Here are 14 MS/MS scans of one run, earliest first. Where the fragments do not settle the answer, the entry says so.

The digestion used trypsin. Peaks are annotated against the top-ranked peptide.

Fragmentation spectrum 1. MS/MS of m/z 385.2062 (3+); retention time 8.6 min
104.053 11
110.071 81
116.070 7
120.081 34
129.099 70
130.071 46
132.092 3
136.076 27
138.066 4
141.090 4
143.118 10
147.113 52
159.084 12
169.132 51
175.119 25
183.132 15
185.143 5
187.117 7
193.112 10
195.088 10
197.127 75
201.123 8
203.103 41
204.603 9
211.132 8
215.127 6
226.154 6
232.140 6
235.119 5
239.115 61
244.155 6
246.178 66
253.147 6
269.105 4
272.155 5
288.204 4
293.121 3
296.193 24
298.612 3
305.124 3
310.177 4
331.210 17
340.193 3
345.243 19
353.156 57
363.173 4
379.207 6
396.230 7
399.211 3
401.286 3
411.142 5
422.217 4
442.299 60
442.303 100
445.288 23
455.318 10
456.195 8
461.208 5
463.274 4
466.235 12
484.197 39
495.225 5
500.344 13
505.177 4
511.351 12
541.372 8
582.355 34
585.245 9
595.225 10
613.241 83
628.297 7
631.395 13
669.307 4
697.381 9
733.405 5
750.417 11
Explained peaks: y1 at 147.113 | y2 at 246.178 | y4 at 442.303 | y5 at 541.372 | b2 at 239.115 | b3 at 353.156 | b4 at 484.197 | b5 at 613.241 | b5-H2O at 595.225 | b5-NH3 2+ at 298.612 | a5 at 585.245 | prec-H2O 3+ at 379.207 | VP-CO internal at 169.132 | VP internal at 197.127 | immonium M at 104.053 | immonium H at 110.071
Best match: THNMEVPVVK (99%)
Monoisotopic mass: 1152.5961 Da | Measured neutral mass: 1152.597 Da

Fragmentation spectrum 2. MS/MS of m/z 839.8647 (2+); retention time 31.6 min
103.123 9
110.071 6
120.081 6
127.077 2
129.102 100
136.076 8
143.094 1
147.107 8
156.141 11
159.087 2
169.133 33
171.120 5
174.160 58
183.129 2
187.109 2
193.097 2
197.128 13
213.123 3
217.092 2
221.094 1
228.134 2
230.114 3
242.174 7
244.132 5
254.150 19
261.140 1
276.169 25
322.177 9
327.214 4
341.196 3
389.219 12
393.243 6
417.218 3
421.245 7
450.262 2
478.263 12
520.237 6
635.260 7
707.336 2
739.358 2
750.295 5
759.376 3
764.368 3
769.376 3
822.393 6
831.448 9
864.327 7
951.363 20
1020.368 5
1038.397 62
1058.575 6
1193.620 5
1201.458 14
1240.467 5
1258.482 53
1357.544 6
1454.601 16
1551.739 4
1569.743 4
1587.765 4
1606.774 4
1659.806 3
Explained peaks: y2 at 276.169 | y4 at 520.237 | y5 at 635.260 | y6 at 750.295 | y7 at 864.327 | y8 at 951.363 | y9 at 1038.397 | y10 at 1201.458 | y11 at 1258.482 | y12 at 1357.544 | y13 at 1454.601 | b3 at 322.177 | b4 at 421.245 | b5 at 478.263 | y11-H2O at 1240.467 | a2 at 197.128 | GY-CO internal at 193.097 | GY internal at 221.094 | PVG internal at 254.150 | immonium Y at 136.076
Best match: Q(-nh3)IPVGYSSNDDEDTR (75%)
Measured neutral mass: 1677.715 Da

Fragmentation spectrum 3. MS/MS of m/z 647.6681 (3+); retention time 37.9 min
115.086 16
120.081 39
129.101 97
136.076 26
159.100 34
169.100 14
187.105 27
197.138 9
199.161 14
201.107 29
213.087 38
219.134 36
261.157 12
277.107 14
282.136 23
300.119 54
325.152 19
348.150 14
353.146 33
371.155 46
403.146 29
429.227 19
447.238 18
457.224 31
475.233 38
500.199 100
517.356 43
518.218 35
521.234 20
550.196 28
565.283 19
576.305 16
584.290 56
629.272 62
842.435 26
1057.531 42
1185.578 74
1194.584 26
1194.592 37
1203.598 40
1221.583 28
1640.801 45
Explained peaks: y2 at 261.157 | y8 at 842.435 | y11 at 1057.531 | y12 at 1194.584 | y16 at 1640.801 | b2 at 187.105 | b5 at 576.305 | y1-H2O at 129.101 | b2-H2O at 169.100 | immonium F at 120.081
Best match: VSIFEAVHGSAPDIAGQNK as its M+1 isotope (90%)
Monoisotopic mass: 1938.9799 Da | Measured neutral mass: 1939.982 Da (M+1 peak)

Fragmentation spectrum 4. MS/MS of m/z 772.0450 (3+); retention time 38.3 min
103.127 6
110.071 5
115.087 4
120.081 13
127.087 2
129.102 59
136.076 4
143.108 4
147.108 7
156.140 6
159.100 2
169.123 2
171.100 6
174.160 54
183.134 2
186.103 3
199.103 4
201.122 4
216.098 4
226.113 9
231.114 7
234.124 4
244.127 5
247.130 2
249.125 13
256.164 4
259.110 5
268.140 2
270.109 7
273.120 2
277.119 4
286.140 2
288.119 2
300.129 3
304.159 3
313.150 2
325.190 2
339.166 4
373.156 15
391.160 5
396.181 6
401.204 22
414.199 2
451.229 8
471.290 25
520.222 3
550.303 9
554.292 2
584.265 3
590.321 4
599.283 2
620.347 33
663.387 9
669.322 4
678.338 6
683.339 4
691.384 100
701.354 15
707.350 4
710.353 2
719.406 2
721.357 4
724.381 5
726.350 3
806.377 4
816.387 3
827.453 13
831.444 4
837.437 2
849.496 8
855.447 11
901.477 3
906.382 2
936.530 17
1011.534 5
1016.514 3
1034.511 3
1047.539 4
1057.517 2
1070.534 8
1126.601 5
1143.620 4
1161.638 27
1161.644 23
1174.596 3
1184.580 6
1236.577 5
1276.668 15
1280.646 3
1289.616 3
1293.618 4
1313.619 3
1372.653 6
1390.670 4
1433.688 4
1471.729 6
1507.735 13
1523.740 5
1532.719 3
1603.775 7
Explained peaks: y4 at 471.290 | y8 at 849.496 | y9 at 936.530 | y11 at 1161.638 | y12 at 1276.668 | y16 2+ at 831.444 | b2 at 277.119 | b3 at 391.160 | y1-H2O at 129.102 | y2-NH3 at 244.127 | y11-H2O at 1143.620 | b2-H2O at 259.110 | b3-H2O at 373.156 | b4-H2O at 520.222 | b8-H2O at 906.382 | a2 at 249.125 | SGA internal at 216.098 | SQG internal at 273.120 | GID internal at 286.140 | PQS internal at 313.150 | PLN internal at 325.190 | QGID internal at 414.199 | PQSGAL internal at 554.292 | immonium H at 110.071 | immonium F at 120.081
Best match: EFNFNSQGIDPQSGALHPLNK as its M+1 isotope (80%); or EFNFN(deam)SQGIDPQSGALHPLNK (5%)
A deamidated peptide is hard to tell from a heavier isotope of the unmodified one.
Measured neutral mass: 2313.113 Da (M+1 peak)

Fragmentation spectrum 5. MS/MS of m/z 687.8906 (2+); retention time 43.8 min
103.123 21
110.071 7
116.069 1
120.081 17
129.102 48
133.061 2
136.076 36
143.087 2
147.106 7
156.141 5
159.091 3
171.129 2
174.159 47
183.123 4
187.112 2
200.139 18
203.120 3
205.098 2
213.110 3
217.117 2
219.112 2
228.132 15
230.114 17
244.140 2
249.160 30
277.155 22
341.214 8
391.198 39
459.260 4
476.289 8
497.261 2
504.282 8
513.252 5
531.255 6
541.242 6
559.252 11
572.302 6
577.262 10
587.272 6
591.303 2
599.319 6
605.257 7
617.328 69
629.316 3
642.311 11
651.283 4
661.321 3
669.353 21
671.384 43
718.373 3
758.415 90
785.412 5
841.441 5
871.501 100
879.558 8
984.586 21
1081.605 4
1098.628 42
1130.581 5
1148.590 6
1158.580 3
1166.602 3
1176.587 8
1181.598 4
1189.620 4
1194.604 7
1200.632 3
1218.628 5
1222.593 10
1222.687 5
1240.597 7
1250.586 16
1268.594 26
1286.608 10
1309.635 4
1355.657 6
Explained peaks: y6 at 671.384 | y7 at 758.415 | y8 at 871.501 | y9 at 984.586 | y10 at 1098.628 | b2 at 277.155 | b3 at 391.198 | b4 at 504.282 | y10-NH3 at 1081.605 | a2 at 249.160 | a4 at 476.289 | TQ internal at 230.114 | immonium Y at 136.076
Best match: YLNILSPTQVAR (90%)
Monoisotopic mass: 1373.7667 Da | Measured neutral mass: 1373.767 Da

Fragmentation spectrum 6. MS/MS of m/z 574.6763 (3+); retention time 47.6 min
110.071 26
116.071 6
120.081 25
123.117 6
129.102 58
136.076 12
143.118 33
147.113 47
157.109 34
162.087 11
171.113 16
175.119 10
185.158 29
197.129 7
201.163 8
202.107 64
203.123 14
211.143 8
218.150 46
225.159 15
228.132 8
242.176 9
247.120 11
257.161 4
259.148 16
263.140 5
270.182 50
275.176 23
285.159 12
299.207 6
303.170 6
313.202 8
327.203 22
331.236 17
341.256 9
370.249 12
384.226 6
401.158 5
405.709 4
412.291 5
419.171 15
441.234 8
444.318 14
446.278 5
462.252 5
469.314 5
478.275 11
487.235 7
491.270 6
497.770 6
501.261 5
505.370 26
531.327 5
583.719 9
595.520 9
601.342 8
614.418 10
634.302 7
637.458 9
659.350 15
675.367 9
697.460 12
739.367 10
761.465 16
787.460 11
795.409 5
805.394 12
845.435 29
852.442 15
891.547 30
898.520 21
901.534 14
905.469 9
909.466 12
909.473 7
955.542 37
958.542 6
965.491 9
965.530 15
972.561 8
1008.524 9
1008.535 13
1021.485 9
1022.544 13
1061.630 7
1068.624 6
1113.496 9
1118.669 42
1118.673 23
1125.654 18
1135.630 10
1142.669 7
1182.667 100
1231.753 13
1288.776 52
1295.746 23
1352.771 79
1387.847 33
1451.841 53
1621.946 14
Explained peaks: y1 at 147.113 | y2 at 218.150 | y3 at 331.236 | y4 at 444.318 | y6 at 614.418 | y7 at 761.465 | y8 at 898.520 | y9 at 955.542 | y9 2+ at 478.275 | y10 at 1068.624 | y11 at 1125.654 | y12 at 1182.667 | y13 at 1295.746 | y14 at 1352.771 | y15 at 1451.841 | y17 at 1621.946 | b3 at 270.182 | y7-CH4SO at 697.460 | y9-CH4SO at 891.547 | y12-CH4SO at 1118.669 | y13-CH4SO at 1231.753 | y14-CH4SO at 1288.776 | y15-CH4SO at 1387.847 | a2 at 129.102 | GIG internal at 228.132 | GIGG internal at 285.159 | GIVG internal at 327.203 | immonium H at 110.071
Best match: VGIVGIGGIGHM(ox)GILLAK as its M+1 isotope (99%)
Monoisotopic mass: 1720.0069 Da | Measured neutral mass: 1721.007 Da (M+1 peak)

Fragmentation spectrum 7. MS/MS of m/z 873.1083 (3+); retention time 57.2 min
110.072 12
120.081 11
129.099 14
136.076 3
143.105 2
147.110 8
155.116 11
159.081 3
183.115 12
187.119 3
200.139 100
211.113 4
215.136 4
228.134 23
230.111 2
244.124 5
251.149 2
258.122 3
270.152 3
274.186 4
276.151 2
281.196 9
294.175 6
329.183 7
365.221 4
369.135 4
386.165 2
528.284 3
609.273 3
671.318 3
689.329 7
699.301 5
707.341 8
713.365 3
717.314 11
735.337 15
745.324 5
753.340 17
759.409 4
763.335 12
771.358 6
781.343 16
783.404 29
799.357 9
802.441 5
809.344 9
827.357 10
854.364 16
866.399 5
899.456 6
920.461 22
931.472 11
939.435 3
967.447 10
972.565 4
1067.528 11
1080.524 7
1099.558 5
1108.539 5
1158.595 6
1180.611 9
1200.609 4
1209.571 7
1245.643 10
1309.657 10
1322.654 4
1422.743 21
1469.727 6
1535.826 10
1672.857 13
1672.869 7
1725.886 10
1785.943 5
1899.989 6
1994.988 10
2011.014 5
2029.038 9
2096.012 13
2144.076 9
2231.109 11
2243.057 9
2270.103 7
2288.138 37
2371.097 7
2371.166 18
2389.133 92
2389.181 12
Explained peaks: y1 at 147.110 | y3 at 365.221 | y3 2+ at 183.115 | y4 at 528.284 | y7 at 783.404 | y8 at 920.461 | y9 at 1067.528 | y10 at 1180.611 | y11 at 1309.657 | y12 at 1422.743 | y13 at 1535.826 | y14 at 1672.869 | y15 at 1785.943 | y16 at 1899.989 | y17 at 2029.038 | y18 at 2144.076 | y19 at 2231.109 | y20 at 2288.138 | y21 at 2389.181 | b2 at 228.134 | b3 at 329.183 | b7 at 717.314 | y13-H2O 2+ at 759.409 | y17-H2O at 2011.014 | y20-H2O at 2270.103 | y21-H2O at 2371.166 | b7-H2O at 699.301 | a2 at 200.139 | LH internal at 251.149 | immonium H at 110.072 | immonium F at 120.081 | immonium Y at 136.076
Best match: NITGSDENLHILELFHGPTYAFK as its M+1 isotope (99%)
Monoisotopic mass: 2615.3020 Da | Measured neutral mass: 2616.303 Da (M+1 peak)

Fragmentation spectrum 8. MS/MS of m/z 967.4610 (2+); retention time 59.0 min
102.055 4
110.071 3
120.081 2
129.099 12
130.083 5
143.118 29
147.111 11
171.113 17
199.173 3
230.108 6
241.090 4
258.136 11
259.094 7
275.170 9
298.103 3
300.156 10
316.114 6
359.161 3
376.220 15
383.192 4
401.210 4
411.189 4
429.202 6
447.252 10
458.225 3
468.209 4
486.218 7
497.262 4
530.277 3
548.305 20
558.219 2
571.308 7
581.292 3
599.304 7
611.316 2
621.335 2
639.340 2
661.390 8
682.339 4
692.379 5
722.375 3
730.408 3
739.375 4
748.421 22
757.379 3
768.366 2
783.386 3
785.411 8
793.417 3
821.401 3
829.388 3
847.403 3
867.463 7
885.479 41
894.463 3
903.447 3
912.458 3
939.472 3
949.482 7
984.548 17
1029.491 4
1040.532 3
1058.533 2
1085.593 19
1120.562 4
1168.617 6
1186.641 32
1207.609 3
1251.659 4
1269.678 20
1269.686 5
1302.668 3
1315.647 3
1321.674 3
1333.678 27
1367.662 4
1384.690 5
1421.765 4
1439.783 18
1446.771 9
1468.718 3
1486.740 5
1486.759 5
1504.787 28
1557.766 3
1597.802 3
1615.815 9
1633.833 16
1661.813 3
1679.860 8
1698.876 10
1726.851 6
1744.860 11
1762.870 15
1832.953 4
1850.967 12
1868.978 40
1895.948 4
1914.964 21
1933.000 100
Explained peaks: y1 at 147.111 | y2 at 275.170 | y3 at 376.220 | y4 at 447.252 | y5 at 548.305 | y8 at 903.447 | b2 at 171.113 | b3 at 300.156 | b4 at 429.202 | b5 at 486.218 | b6 at 599.304 | b4-H2O at 411.189 | b5-H2O at 468.209 | b6-H2O at 581.292 | a2 at 143.118 | a5 at 458.225 | a6 at 571.308 | immonium E at 102.055 | immonium H at 110.071
Best match: GIEEGLMTTVHSMTATQK (90%)
Monoisotopic mass: 1932.9285 Da | Measured neutral mass: 1932.907 Da

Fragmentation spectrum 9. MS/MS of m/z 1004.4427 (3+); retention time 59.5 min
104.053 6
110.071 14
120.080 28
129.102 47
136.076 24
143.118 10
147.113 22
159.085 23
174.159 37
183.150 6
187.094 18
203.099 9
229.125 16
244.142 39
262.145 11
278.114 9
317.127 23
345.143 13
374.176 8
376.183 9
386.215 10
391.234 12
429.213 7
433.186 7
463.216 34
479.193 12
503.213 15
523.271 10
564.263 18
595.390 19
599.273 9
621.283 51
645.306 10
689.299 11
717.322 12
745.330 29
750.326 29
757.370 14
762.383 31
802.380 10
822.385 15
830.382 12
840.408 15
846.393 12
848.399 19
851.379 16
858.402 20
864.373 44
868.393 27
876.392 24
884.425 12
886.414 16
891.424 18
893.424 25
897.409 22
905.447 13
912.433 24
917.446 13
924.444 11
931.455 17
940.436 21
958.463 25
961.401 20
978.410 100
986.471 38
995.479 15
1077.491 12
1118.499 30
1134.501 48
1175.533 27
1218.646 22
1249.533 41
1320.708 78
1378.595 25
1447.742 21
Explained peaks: y1 at 147.113 | y2 at 262.145 | y3 at 376.183 | y4 at 463.216 | y5 at 564.263 | y6 at 621.283 | y7 at 750.326 | y8 at 864.373 | y9 at 978.410 | y10 at 1077.491 | y11 at 1134.501 | y12 at 1249.533 | y13 at 1378.595 | b3 at 317.127 | b4 at 503.213 | b6 at 745.330 | b7 at 876.392 | b9 at 1118.499 | b10 at 1175.533 | y1-H2O at 129.102 | y9-NH3 at 961.401 | b5-NH3 at 599.273 | TGGE internal at 345.143 | LEM internal at 374.176 | WLE internal at 429.213 | immonium M at 104.053
Best match: MGQWLEMEIGITGGEEDGVNNEGTSNDK as its M+1 isotope (99%)
Monoisotopic mass: 3009.2968 Da | Measured neutral mass: 3010.306 Da (M+1 peak)

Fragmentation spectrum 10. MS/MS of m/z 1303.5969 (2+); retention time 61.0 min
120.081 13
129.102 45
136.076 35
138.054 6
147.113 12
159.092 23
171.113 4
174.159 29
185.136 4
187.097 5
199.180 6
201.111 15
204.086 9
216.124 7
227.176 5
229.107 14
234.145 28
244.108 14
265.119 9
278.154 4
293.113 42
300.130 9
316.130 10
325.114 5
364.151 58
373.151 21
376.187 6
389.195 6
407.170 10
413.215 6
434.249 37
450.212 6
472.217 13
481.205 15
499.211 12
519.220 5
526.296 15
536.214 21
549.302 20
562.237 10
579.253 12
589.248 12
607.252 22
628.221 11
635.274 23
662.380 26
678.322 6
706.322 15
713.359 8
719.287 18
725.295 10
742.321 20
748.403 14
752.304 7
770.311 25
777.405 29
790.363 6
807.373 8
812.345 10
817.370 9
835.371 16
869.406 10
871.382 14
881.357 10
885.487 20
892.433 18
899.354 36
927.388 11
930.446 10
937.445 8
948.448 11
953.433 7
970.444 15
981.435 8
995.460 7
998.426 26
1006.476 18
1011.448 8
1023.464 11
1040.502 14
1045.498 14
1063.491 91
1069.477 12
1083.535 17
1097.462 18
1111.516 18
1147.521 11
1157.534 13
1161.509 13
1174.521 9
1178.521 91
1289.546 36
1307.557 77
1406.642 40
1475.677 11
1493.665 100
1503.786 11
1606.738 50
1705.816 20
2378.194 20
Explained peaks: y1 at 147.113 | y2 at 234.145 | y6 at 662.380 | y7 at 777.405 | y8 at 892.433 | y9 at 1006.476 | y10 at 1063.491 | y11 at 1178.521 | y12 at 1307.557 | y13 at 1406.642 | y14 at 1493.665 | y15 at 1606.738 | y16 at 1705.816 | b2 at 293.113 | b3 at 364.151 | b6 at 770.311 | b7 at 899.354 | b8 at 998.426 | b9 at 1111.516 | y1-H2O at 129.102 | y10-H2O at 1045.498 | y11-NH3 at 1161.509 | y12-H2O at 1289.546 | y21-H2O 2+ at 1147.521 | b6-H2O at 752.304 | b7-H2O at 881.357 | a2 at 265.119 | a6 at 742.321 | GW internal at 244.108 | WE internal at 316.130 | GWE internal at 373.151 | YGW internal at 407.170 | GWEV internal at 472.217 | YGWE internal at 536.214 | immonium Y at 136.076 | immonium W at 159.092
Best match: YEAYGWEVLSVEN(deam)GNDDLDSISK as its M+2 isotope (90%)
Monoisotopic mass: 2603.1551 Da | Measured neutral mass: 2605.179 Da (M+2 peak)

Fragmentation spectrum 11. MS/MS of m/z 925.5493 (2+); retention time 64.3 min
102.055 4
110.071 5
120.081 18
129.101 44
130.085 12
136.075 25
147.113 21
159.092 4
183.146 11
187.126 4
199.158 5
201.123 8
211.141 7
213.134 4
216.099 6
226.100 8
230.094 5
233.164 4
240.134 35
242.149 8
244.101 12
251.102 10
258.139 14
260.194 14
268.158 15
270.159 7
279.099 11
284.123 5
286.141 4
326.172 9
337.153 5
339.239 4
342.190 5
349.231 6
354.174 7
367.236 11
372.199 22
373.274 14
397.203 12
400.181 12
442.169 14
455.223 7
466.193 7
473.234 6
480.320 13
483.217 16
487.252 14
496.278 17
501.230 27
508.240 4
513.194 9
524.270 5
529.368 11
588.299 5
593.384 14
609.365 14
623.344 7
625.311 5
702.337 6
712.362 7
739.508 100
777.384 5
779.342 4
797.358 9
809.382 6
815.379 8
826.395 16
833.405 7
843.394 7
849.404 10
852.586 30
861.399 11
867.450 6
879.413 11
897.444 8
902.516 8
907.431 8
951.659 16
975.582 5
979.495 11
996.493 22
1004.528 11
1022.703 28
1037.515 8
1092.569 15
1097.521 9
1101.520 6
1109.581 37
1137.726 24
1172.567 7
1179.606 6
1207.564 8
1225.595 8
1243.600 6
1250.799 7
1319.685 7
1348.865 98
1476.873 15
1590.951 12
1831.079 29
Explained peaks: y1 at 147.113 | y2 at 260.194 | y3 at 373.274 | y5 at 529.368 | y7 at 739.508 | y8 at 852.586 | y9 at 951.659 | y10 at 1022.703 | y11 at 1137.726 | y12 at 1250.799 | y15 at 1590.951 | b4 at 501.230 | b7 at 826.395 | b8 at 897.444 | b9 at 996.493 | b10 at 1109.581 | y1-H2O at 129.101 | y1-NH3 at 130.085 | b2-H2O at 240.134 | b3-H2O at 354.174 | b4-H2O at 483.217 | b7-NH3 at 809.382 | b8-H2O at 879.413 | b10-NH3 at 1092.569 | a1 at 102.055 | a4 at 473.234 | DAV internal at 286.141 | PLD internal at 326.172 | PIGV internal at 367.236 | PIGVL internal at 480.320 | PLDAV internal at 496.278
Best match: EKNEPLDAVIPIGVLIK as its M+2 isotope (99%)
Monoisotopic mass: 1847.0768 Da | Measured neutral mass: 1849.084 Da (M+2 peak)

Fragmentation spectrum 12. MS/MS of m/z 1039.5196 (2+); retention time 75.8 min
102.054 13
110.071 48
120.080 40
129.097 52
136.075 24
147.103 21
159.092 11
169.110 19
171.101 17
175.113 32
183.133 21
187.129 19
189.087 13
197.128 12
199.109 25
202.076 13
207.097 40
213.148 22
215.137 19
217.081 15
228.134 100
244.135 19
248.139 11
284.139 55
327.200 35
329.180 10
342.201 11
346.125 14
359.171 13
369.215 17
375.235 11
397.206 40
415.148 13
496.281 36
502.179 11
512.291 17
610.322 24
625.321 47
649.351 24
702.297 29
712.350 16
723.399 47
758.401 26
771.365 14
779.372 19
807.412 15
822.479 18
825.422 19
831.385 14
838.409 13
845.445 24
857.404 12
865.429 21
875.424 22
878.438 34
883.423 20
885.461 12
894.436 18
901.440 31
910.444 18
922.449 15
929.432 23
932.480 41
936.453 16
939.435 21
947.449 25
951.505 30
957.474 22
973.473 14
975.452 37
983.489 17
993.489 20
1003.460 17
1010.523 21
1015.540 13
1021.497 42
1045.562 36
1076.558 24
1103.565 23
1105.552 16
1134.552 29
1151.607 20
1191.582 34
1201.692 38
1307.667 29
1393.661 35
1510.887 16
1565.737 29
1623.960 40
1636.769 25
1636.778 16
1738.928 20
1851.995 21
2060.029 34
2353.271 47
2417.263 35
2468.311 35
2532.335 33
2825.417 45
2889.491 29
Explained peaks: y3 at 375.235 | y4 at 512.291 | y5 at 649.351 | y9 at 1076.558 | y10 at 1191.582 | y12 at 1393.661 | y14 at 1565.737 | y15 at 1636.769 | y16 2+ at 875.424 | b4 at 329.180 | immonium H at 110.071
Best match: IGTGLAATSDDAQDIHHSIR (85%)
Monoisotopic mass: 2077.0188 Da | Measured neutral mass: 2077.025 Da

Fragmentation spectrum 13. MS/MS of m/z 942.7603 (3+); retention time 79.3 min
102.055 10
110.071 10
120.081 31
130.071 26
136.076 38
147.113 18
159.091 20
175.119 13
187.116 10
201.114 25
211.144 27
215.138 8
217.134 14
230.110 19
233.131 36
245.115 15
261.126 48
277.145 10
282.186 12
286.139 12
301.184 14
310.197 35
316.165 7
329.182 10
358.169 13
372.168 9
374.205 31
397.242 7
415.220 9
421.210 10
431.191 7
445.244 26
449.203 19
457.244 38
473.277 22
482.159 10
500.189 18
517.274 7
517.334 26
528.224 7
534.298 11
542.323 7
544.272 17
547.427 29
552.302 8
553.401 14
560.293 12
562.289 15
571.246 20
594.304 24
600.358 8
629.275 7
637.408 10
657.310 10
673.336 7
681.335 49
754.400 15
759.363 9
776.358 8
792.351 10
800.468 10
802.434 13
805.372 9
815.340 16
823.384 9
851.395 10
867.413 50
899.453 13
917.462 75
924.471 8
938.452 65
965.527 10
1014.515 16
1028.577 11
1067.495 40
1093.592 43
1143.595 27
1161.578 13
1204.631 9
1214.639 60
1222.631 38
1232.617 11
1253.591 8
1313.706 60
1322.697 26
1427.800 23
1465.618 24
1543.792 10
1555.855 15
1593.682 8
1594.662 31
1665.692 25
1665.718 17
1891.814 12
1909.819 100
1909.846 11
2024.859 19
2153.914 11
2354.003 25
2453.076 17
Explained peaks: y1 at 147.113 | y3 at 457.244 | y4 at 594.304 | y5 at 681.335 | y6 at 867.413 | y7 at 938.452 | y8 at 1067.495 | y11 at 1465.618 | y12 at 1594.662 | y13 at 1665.692 | y15 at 1909.819 | y16 at 2024.859 | y19 at 2354.003 | y20 at 2453.076 | b2 at 261.126 | b3 at 374.205 | b4 at 473.277 | b7 at 802.434 | b8 at 917.462 | b9 at 1014.515 | b10 at 1161.578 | b11 at 1232.617 | y15-H2O at 1891.814 | b8-H2O at 899.453 | a2 at 233.131 | a11 at 1204.631 | PI internal at 211.144 | PFA internal at 316.165 | SHF internal at 372.168 | PIVS internal at 397.242 | DPFA internal at 431.191 | immonium E at 102.055 | immonium H at 110.071 | immonium F at 120.081 | immonium Y at 136.076 | immonium W at 159.091
Best match: YPIVSIEDPFAED(-h2o)DWEAWSHFYK (45%); or YPIVSIEDPFAEDD(-h2o)WEAWSHFYK (45%)
Positional isomers that this scan does not fully resolve.
Measured neutral mass: 2825.259 Da

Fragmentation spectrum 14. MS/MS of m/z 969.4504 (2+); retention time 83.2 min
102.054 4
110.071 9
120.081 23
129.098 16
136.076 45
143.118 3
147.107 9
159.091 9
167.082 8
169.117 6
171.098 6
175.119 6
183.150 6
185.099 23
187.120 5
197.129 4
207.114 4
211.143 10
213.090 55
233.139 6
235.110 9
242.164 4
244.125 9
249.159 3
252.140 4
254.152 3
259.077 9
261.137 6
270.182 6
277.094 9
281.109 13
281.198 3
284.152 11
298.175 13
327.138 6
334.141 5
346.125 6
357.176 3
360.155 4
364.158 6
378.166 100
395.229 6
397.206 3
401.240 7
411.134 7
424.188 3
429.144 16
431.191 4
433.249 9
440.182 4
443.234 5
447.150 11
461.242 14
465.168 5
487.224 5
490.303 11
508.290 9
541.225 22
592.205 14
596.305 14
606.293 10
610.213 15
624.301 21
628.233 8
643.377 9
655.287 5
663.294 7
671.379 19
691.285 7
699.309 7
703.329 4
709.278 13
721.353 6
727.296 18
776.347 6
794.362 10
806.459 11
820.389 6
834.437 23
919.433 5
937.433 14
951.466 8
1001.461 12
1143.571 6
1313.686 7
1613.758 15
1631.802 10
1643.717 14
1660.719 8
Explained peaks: y2 at 281.109 | y3 at 378.166 | y4 at 541.225 | y8 at 1001.461 | b4 at 465.168 | b5 at 628.233 | b6 at 727.296 | b8 at 937.433 | y3-H2O at 360.155 | b2-H2O at 259.077 | b4-H2O at 447.150 | b5-H2O at 610.213 | b6-CH4SO at 663.294 | b6-H2O at 709.278 | b8-H2O at 919.433 | a1 at 102.054 | LPS internal at 298.175 | PLPS internal at 395.229 | YYP internal at 424.188 | TYVP internal at 461.242 | PSIYY internal at 624.301 | PLPSIY internal at 671.379 | PSIYYP internal at 721.353 | immonium F at 120.081 | immonium Y at 136.076
Best match: EM(ox)STYVPLPSIYYPDF (90%)
Monoisotopic mass: 1936.8805 Da | Measured neutral mass: 1936.886 Da